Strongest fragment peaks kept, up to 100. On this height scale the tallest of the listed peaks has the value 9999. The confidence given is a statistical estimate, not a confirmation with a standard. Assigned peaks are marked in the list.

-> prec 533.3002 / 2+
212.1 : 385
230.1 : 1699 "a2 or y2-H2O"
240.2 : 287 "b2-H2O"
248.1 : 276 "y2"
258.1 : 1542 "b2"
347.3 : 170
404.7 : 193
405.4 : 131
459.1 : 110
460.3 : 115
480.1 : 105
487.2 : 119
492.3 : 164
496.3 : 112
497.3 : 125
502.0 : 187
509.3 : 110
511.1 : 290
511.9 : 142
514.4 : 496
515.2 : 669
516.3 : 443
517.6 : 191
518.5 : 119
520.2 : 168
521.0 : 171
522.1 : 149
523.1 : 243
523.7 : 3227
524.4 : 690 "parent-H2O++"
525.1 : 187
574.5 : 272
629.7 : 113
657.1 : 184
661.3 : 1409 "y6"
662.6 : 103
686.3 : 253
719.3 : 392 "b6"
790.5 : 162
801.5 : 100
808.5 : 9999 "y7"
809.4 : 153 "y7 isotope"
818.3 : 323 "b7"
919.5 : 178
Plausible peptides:
1. [+57.0215]-SLFSNIVTK - 55%
2. none of these - 45%

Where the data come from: Species sampled: Mus musculus. The protease here was trypsin. Instrument of acquisition: LTQ Orbitrap. Fragment masses are of low resolution, good to about 0.5 m/z.